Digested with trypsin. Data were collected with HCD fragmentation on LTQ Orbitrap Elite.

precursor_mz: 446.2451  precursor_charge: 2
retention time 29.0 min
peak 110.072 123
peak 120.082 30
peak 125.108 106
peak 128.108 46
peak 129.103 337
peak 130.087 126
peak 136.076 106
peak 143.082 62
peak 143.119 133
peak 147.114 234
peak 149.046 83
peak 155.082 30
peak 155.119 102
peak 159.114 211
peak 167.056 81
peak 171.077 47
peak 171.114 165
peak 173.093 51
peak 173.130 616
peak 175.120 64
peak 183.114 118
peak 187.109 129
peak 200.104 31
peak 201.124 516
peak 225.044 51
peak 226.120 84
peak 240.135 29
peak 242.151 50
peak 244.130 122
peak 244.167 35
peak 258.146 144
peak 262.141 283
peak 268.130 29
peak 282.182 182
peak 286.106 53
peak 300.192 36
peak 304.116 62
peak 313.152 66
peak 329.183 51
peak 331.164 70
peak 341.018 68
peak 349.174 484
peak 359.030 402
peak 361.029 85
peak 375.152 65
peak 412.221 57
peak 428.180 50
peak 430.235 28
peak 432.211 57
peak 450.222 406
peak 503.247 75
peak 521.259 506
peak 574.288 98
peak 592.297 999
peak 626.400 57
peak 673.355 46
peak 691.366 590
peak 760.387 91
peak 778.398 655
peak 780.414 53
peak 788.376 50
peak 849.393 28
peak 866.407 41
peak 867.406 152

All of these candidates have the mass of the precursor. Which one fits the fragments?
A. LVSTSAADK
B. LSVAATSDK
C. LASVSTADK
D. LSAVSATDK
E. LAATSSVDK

Option B: LSVAATSDK. Matching the b and y ions to the spectrum gives 5 for A, 10 for B, 4 for C, 6 for D and 3 for E.

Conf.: 0.99
Peaks accounted for: 592.297 [y6]; 778.398 [y8]; 173.130 [a2]; 691.366 [y7]; 201.124 [b2]; 521.259 [y5]; 349.174 [y3]; 450.222 [y4]; 129.103 [y1-H2O]; 262.141 [y2]; 147.114 [y1]; 159.114 [internal SV-CO]; 282.182 [b3-H2O]; 171.114 [internal VA]; 258.146 [internal SVA]; 143.119 [internal VA-CO]; 187.109 [internal SV]; 130.087 [y1-NH3]; 244.130 [y2-H2O]; 183.114 [b2-H2O]; 574.288 [y6-H2O]; 760.387 [y8-H2O]; 503.247 [y5-H2O]; 331.164 [y3-H2O]; 375.152 [internal ATSD]; 143.082 [internal AA]; 304.116 [internal TSD]; 432.211 [y4-H2O]; 286.106 [internal TSD-H2O]; 329.183 [internal SVAA]; 173.093 [internal AT]; 242.151 [internal VAA]; 673.355 [y7-H2O]; 300.192 [b3]; 155.082 [internal AT-H2O]; 240.135 [internal SVA-H2O]